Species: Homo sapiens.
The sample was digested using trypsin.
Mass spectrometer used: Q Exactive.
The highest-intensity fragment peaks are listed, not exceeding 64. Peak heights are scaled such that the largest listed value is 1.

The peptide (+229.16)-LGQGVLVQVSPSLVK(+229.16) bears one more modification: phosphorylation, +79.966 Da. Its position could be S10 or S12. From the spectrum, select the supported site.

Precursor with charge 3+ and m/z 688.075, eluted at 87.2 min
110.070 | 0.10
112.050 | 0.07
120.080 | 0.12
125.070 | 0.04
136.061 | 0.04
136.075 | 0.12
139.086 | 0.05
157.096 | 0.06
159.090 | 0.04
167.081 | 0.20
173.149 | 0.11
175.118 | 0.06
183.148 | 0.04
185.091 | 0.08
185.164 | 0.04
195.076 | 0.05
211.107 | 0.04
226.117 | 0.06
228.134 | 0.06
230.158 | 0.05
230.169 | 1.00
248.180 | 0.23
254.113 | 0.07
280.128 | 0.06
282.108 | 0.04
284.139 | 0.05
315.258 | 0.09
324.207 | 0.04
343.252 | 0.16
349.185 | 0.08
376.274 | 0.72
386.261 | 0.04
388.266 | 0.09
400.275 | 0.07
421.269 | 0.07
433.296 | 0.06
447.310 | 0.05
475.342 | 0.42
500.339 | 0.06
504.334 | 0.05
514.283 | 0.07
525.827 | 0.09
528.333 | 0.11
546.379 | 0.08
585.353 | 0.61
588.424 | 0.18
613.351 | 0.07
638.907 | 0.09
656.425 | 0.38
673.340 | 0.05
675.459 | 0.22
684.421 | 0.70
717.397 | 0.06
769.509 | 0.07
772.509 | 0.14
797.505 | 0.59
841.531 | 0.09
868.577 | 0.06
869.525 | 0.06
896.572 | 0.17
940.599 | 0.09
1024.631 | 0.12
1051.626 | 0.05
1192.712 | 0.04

There is a fit between y(4) at 675.459 and y(5) at 772.509 and S10, and none between y(4) at 675.459 and y(5) at 772.509 and S12. With the modification at S10, the peptide reads (+229.16)-LGQGVLVQVS(+79.97)PSLVK(+229.16).

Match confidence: 0.99
Ion assignments: {"157.096": "int(GV)", "167.081": "int(PS-18)", "185.091": "int(PS)", "228.134": "int(VQ)", "230.169": "intact tag", "315.258": "a(1)", "343.252": "b(1)", "376.274": "y(1)", "400.275": "b(2)", "421.269": "y(6)-98^2", "475.342": "y(2)", "500.339": "a(3)", "528.333": "b(3)", "585.353": "b(4)", "588.424": "y(3)", "656.425": "a(5)", "675.459": "y(4)", "684.421": "b(5)", "769.509": "a(6)", "772.509": "y(5)", "797.505": "b(6)", "841.531": "y(6)-98", "868.577": "a(7)", "896.572": "b(7)", "940.599": "y(7)-98", "1024.631": "b(8)", "1192.712": "b(10)-98"}